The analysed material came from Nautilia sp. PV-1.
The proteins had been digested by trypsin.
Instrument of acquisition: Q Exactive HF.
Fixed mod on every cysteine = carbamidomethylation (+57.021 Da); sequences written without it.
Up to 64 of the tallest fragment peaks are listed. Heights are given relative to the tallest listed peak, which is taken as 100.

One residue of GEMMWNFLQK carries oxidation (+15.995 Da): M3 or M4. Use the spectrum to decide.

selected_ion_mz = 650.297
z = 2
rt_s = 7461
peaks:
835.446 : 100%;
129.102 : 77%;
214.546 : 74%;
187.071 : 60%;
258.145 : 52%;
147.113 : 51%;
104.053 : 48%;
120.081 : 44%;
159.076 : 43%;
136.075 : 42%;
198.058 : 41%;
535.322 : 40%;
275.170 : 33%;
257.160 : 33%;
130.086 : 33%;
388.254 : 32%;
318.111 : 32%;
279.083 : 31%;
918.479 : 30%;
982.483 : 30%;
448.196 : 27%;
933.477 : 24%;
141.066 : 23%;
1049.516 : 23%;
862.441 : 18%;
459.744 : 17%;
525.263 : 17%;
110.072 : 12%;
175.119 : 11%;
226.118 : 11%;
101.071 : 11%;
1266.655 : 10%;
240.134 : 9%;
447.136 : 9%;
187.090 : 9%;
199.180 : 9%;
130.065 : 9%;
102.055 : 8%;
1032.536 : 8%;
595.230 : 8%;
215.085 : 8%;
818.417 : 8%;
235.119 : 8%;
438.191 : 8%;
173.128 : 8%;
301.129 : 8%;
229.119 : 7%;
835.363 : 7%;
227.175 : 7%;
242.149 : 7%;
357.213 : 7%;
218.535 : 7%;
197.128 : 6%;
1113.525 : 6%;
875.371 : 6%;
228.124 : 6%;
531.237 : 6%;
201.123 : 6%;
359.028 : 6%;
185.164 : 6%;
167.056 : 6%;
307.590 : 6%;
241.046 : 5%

The site is M4, and the peptide is written GEMM[Oxidation]WNFLQK. The modification must be on M4, not on M3, to fit b3 at 318.111 and y7 at 982.483.

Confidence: 99%
Assigned peaks: 147.113 (y1) | 275.170 (y2) | 388.254 (y3) | 535.322 (y4) | 835.446 (y6) | 982.483 (y7) | 1113.525 (y8) | 187.071 (b2) | 318.111 (b3) | 129.102 (y1-H2O) | 130.086 (y1-NH3) | 257.160 (y2-H2O) | 258.145 (y2-NH3) | 818.417 (y6-NH3) | 918.479 (y7-CH4SO) | 1049.516 (y8-CH4SO) | 447.136 (b4-H2O) | 159.076 (a2) | 242.149 (LQ internal) | 279.083 (MM[Oxidation] internal) | 301.129 (WN internal) | 448.196 (WNF internal) | 595.230 (M[Oxidation]WNF internal) | 101.071 (Imm-Q) | 102.055 (Imm-E) | 104.053 (Imm-M) | 120.081 (Imm-F)